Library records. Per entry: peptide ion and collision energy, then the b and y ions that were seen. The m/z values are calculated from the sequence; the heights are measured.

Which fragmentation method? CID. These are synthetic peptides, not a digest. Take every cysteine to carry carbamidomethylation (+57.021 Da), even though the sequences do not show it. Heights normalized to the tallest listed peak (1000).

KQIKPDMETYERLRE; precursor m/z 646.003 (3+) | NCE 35
mass=209.126 intensity=5 label=y3++;
mass=249.674 intensity=5 label=b4++;
mass=257.161 intensity=42 label=b2;
mass=287.177 intensity=39 label=y4++;
mass=298.200 intensity=15 label=b5++;
mass=304.162 intensity=37 label=y2;
mass=370.245 intensity=77 label=b3;
mass=417.246 intensity=45 label=y3;
mass=421.234 intensity=11 label=b7++;
mass=433.230 intensity=28 label=y6++;
mass=483.754 intensity=133 label=y7++;
mass=498.340 intensity=122 label=b4;
mass=536.279 intensity=61 label=b9++;
mass=548.275 intensity=55 label=y8++;
mass=573.347 intensity=170 label=y4;
mass=595.393 intensity=48 label=b5;
mass=613.795 intensity=1000 label=y9++;
mass=671.309 intensity=44 label=y10++;
mass=682.332 intensity=15 label=b11++;
mass=702.389 intensity=27 label=y5;
mass=710.420 intensity=104 label=b6;
mass=719.835 intensity=578 label=y11++;
mass=760.382 intensity=178 label=b12++;
mass=783.883 intensity=425 label=y12++;
mass=840.425 intensity=849 label=y13++;
mass=841.460 intensity=132 label=b7;
mass=865.453 intensity=16 label=y6;
mass=894.975 intensity=575 label=b14++;
mass=904.454 intensity=380 label=y14++;
mass=966.500 intensity=11 label=y7;
mass=970.503 intensity=38 label=b8;
mass=1071.550 intensity=14 label=b9;
mass=1226.583 intensity=5 label=y9;
mass=1341.610 intensity=3 label=y10;
mass=1363.656 intensity=3 label=b11;
mass=1438.663 intensity=1 label=y11

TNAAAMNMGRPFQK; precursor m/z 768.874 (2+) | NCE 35
mass=216.098 intensity=1 label=b2;
mass=275.171 intensity=57 label=y2;
mass=287.135 intensity=4 label=b3;
mass=358.172 intensity=60 label=b4;
mass=422.240 intensity=498 label=y3;
mass=429.209 intensity=118 label=b5;
mass=432.231 intensity=5 label=y7++;
mass=489.253 intensity=21 label=y8++;
mass=519.293 intensity=17 label=y4;
mass=558.258 intensity=12 label=b11++;
mass=560.250 intensity=288 label=b6;
mass=590.292 intensity=10 label=y10++;
mass=625.810 intensity=17 label=y11++;
mass=661.329 intensity=25 label=y12++;
mass=674.293 intensity=36 label=b7;
mass=675.394 intensity=17 label=y5;
mass=695.821 intensity=19 label=b13++;
mass=718.350 intensity=21 label=y13++;
mass=732.415 intensity=20 label=y6;
mass=805.333 intensity=7 label=b8;
mass=862.355 intensity=6 label=b9;
mass=863.456 intensity=7 label=y7;
mass=977.499 intensity=1000 label=y8;
mass=1018.456 intensity=9 label=b10;
mass=1108.539 intensity=350 label=y9;
mass=1115.508 intensity=449 label=b11;
mass=1179.576 intensity=5 label=y10;
mass=1250.613 intensity=3 label=y11;
mass=1262.577 intensity=179 label=b12;
mass=1321.650 intensity=3 label=y12;
mass=1390.635 intensity=117 label=b13;
mass=1435.693 intensity=1 label=y13

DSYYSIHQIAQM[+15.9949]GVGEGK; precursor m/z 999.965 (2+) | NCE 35
mass=333.177 intensity=29 label=y3;
mass=366.130 intensity=45 label=b3;
mass=390.198 intensity=333 label=y4;
mass=489.267 intensity=59 label=y5;
mass=503.255 intensity=47 label=y10++;
mass=529.193 intensity=83 label=b4;
mass=546.288 intensity=288 label=y6;
mass=554.259 intensity=27 label=b9++;
mass=567.285 intensity=23 label=y11++;
mass=616.225 intensity=86 label=b5;
mass=635.814 intensity=125 label=y12++;
mass=692.356 intensity=30 label=y13++;
mass=693.324 intensity=299 label=y7;
mass=727.324 intensity=66 label=b12++;
mass=729.309 intensity=74 label=b6;
mass=735.872 intensity=162 label=y14++;
mass=805.369 intensity=88 label=b14++;
mass=817.404 intensity=280 label=y15++;
mass=821.382 intensity=209 label=y8;
mass=833.880 intensity=40 label=b15++;
mass=866.368 intensity=604 label=b7;
mass=892.419 intensity=915 label=y9;
mass=898.401 intensity=183 label=b16++;
mass=898.935 intensity=183 label=y16++;
mass=942.451 intensity=827 label=y17++;
mass=994.427 intensity=6 label=b8;
mass=1005.503 intensity=71 label=y10;
mass=1107.510 intensity=810 label=b9;
mass=1133.562 intensity=577 label=y11;
mass=1178.548 intensity=488 label=b10;
mass=1270.621 intensity=1000 label=y12;
mass=1306.606 intensity=339 label=b11;
mass=1383.705 intensity=127 label=y13;
mass=1453.642 intensity=188 label=b12;
mass=1470.737 intensity=220 label=y14;
mass=1510.663 intensity=67 label=b13;
mass=1609.732 intensity=320 label=b14;
mass=1633.800 intensity=33 label=y15;
mass=1666.753 intensity=59 label=b15;
mass=1795.796 intensity=248 label=b16;
mass=1796.864 intensity=98 label=y16;
mass=1852.817 intensity=34 label=b17

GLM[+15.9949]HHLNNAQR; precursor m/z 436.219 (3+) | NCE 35
mass=152.092 intensity=3 label=y2++;
mass=171.113 intensity=74 label=b2;
mass=175.119 intensity=74 label=y1;
mass=187.611 intensity=15 label=y3++;
mass=228.107 intensity=29 label=b4++;
mass=244.632 intensity=40 label=y4++;
mass=301.654 intensity=31 label=y5++;
mass=303.178 intensity=74 label=y2;
mass=318.148 intensity=35 label=b3;
mass=353.179 intensity=161 label=b6++;
mass=358.196 intensity=1000 label=y6++;
mass=374.215 intensity=83 label=y3;
mass=410.200 intensity=297 label=b7++;
mass=426.725 intensity=361 label=y7++;
mass=455.207 intensity=69 label=b4;
mass=467.222 intensity=67 label=b8++;
mass=488.258 intensity=138 label=y4;
mass=495.255 intensity=242 label=y8++;
mass=502.740 intensity=31 label=b9++;
mass=566.769 intensity=104 label=b10++;
mass=568.773 intensity=602 label=y9++;
mass=592.266 intensity=82 label=b5;
mass=602.300 intensity=179 label=y5;
mass=705.350 intensity=13 label=b6;
mass=715.385 intensity=43 label=y6;
mass=819.393 intensity=2 label=b7;
mass=852.443 intensity=26 label=y7;
mass=933.436 intensity=1 label=b8

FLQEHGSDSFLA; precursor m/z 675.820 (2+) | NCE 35
mass=203.139 intensity=33 label=y2;
mass=261.160 intensity=29 label=b2;
mass=350.207 intensity=18 label=y3;
mass=389.218 intensity=11 label=b3;
mass=400.190 intensity=1 label=b7++;
mass=417.193 intensity=1 label=y8++;
mass=437.239 intensity=12 label=y4;
mass=457.704 intensity=7 label=b8++;
mass=481.714 intensity=1 label=y9++;
mass=501.220 intensity=34 label=b9++;
mass=518.261 intensity=26 label=b4;
mass=545.744 intensity=21 label=y10++;
mass=552.266 intensity=28 label=y5;
mass=574.754 intensity=493 label=b10++;
mass=602.286 intensity=4 label=y11++;
mass=631.296 intensity=1000 label=b11++;
mass=639.298 intensity=3 label=y6;
mass=655.320 intensity=17 label=b5;
mass=696.320 intensity=5 label=y7;
mass=712.341 intensity=7 label=b6;
mass=799.373 intensity=27 label=b7;
mass=833.379 intensity=11 label=y8;
mass=914.400 intensity=59 label=b8;
mass=962.421 intensity=15 label=y9;
mass=1001.432 intensity=77 label=b9;
mass=1090.480 intensity=26 label=y10;
mass=1148.501 intensity=323 label=b10;
mass=1203.564 intensity=1 label=y11;
mass=1261.585 intensity=3 label=b11

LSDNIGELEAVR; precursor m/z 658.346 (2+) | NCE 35
mass=201.123 intensity=9 label=b2;
mass=274.187 intensity=33 label=y2;
mass=316.150 intensity=11 label=b3;
mass=345.224 intensity=94 label=y3;
mass=387.211 intensity=1 label=y7++;
mass=430.193 intensity=94 label=b4;
mass=443.753 intensity=1 label=y8++;
mass=474.267 intensity=127 label=y4;
mass=500.775 intensity=4 label=y9++;
mass=543.277 intensity=327 label=b5;
mass=558.288 intensity=24 label=y10++;
mass=587.351 intensity=156 label=y5;
mass=600.299 intensity=21 label=b6;
mass=601.804 intensity=20 label=y11++;
mass=716.394 intensity=83 label=y6;
mass=729.341 intensity=36 label=b7;
mass=773.415 intensity=1000 label=y7;
mass=842.425 intensity=30 label=b8;
mass=886.499 intensity=81 label=y8;
mass=971.468 intensity=43 label=b9;
mass=1000.542 intensity=43 label=y9;
mass=1042.505 intensity=23 label=b10;
mass=1115.569 intensity=58 label=y10;
mass=1141.573 intensity=52 label=b11;
mass=1202.601 intensity=12 label=y11

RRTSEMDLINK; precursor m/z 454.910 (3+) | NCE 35
mass=131.081 intensity=4 label=y2++;
mass=147.113 intensity=60 label=y1;
mass=157.108 intensity=13 label=b2++;
mass=244.166 intensity=76 label=y4++;
mass=251.148 intensity=25 label=b4++;
mass=261.156 intensity=129 label=y2;
mass=301.679 intensity=22 label=y5++;
mass=313.210 intensity=35 label=b2;
mass=315.670 intensity=64 label=b5++;
mass=367.199 intensity=33 label=y6++;
mass=374.240 intensity=29 label=y3;
mass=381.190 intensity=32 label=b6++;
mass=414.257 intensity=24 label=b3;
mass=431.721 intensity=39 label=y7++;
mass=438.703 intensity=718 label=b7++;
mass=475.237 intensity=5 label=y8++;
mass=487.324 intensity=138 label=y4;
mass=495.245 intensity=669 label=b8++;
mass=501.289 intensity=17 label=b4;
mass=525.760 intensity=10 label=y9++;
mass=551.787 intensity=615 label=b9++;
mass=602.351 intensity=100 label=y5;
mass=608.809 intensity=1000 label=b10++;
mass=630.332 intensity=11 label=b5;
mass=733.391 intensity=24 label=y6;
mass=761.372 intensity=14 label=b6;
mass=862.434 intensity=4 label=y7;
mass=876.399 intensity=5 label=b7;
mass=949.466 intensity=4 label=y8;
mass=989.483 intensity=11 label=b8;
mass=1050.514 intensity=1 label=y9;
mass=1102.567 intensity=2 label=b9

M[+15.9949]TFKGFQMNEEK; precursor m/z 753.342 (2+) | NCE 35
mass=249.090 intensity=102 label=b2;
mass=276.155 intensity=245 label=y2;
mass=396.159 intensity=267 label=b3;
mass=405.198 intensity=41 label=y3;
mass=463.208 intensity=10 label=y7++;
mass=494.225 intensity=23 label=b8++;
mass=519.241 intensity=152 label=y4;
mass=524.254 intensity=61 label=b4;
mass=551.246 intensity=174 label=b9++;
mass=555.766 intensity=84 label=y9++;
mass=581.275 intensity=52 label=b5;
mass=615.768 intensity=98 label=b10++;
mass=629.300 intensity=272 label=y10++;
mass=650.281 intensity=217 label=y5;
mass=680.289 intensity=135 label=b11++;
mass=728.344 intensity=106 label=b6;
mass=778.340 intensity=135 label=y6;
mass=856.402 intensity=72 label=b7;
mass=925.408 intensity=160 label=y7;
mass=982.430 intensity=1000 label=y8;
mass=987.443 intensity=106 label=b8;
mass=1101.486 intensity=50 label=b9;
mass=1110.525 intensity=271 label=y9;
mass=1230.528 intensity=201 label=b10;
mass=1257.593 intensity=89 label=y10;
mass=1358.641 intensity=13 label=y11;
mass=1359.571 intensity=131 label=b11